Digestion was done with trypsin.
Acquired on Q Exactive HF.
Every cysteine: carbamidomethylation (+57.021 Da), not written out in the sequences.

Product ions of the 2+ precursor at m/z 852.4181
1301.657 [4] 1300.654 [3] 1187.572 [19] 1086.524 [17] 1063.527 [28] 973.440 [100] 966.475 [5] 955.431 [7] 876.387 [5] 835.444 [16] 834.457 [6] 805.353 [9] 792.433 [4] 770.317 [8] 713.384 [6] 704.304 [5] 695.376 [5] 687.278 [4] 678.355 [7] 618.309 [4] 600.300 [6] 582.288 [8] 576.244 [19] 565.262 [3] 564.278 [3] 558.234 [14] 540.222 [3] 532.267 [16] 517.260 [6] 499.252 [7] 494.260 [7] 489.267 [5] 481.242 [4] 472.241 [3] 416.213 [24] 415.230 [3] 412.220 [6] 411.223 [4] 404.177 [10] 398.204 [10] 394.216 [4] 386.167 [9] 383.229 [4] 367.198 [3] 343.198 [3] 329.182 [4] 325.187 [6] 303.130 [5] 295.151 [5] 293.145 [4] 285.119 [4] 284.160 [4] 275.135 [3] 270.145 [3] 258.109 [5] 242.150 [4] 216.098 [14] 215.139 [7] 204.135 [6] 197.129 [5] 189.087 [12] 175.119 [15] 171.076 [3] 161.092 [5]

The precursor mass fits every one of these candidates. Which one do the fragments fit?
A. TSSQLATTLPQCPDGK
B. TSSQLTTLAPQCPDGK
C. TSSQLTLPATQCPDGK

Candidate C. b and y ions with a match: 9 for A, 11 for B and 14 for C.

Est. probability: 0.99
Assigned peaks: {"a(2)": 161.092, "b(2)-H2O": 171.076, "b(2)": 189.087, "int. LT-H2O": 197.129, "y(2)": 204.135, "int. LT": 215.139, "int. SQ": 216.098, "int. QL": 242.150, "b(3)-H2O": 258.109, "int. PAT": 270.145, "int. SSQ-H2O": 285.119, "int. SSQ": 303.130, "int. QLT-H2O": 325.187, "int. SQL": 329.182, "int. QLT": 343.198, "int. TLPA": 383.229, "b(4)-H2O": 386.167, "y(4)-H2O": 398.204, "b(4)": 404.177, "y(4)": 416.213, "a(5)": 489.267, "b(5)-H2O": 499.252, "b(5)": 517.260, "y(5)-H2O": 558.234, "y(5)": 576.244, "b(6)-H2O": 600.300, "b(6)": 618.309, "y(6)-NH3": 687.278, "y(6)": 704.304, "b(7)-H2O": 713.384, "y(7)": 805.353, "y(8)": 876.387, "y(9)-H2O": 955.431, "y(9)": 973.440, "y(10)": 1086.524, "y(11)": 1187.572, "y(12)": 1300.654, "y(12) M+1": 1301.657}